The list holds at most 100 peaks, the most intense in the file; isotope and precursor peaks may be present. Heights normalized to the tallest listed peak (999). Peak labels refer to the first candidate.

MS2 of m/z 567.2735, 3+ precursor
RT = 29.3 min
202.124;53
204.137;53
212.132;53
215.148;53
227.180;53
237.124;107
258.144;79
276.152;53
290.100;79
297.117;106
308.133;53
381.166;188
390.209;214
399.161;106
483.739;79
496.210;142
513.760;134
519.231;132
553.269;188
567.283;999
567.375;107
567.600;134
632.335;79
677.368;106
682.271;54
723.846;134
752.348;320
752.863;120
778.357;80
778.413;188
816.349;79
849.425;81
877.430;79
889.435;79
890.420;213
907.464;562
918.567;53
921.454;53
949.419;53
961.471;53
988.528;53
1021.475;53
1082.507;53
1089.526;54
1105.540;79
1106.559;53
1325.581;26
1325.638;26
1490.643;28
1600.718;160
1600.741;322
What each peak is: y2 +EK at 276.152, y4 +EN at 519.231, y5 +I at 632.335, y7 +EE at 890.420, y9 +SK at 1105.540, y9²⁺ at 553.269, y12²⁺ +PED at 723.846, y13²⁺ +G at 752.348, y14 +P at 1600.741, y2-H2O at 258.144, b9-H2O at 921.454, internal PGPED at 496.210
Call: VPGPEDSKEEIENEK
Confidence in the match: 99%
Lower-ranked matches: -
Calculated mass: 1698.7948 Da | Error: +2.3 ppm | Bonds covered: 8 of 14 | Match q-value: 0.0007 | Neutral mass: 1698.799 Da | Residues the ladder does not order: P4-D6, S7-K8, E12-N13, E14-K15

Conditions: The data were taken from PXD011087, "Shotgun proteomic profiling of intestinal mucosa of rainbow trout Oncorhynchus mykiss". Organism of origin: Oncorhynchus mykiss. Sample conditions: material: posterior intestinal mucosa; treatment: Yersinia ruckeri biotype 2 (A7959-11) bath exposure; time: 3 days post exposure; extract: FASP tryptic digest. Digestion of the proteins employed trypsin. The instrument used was TripleTOF 5600.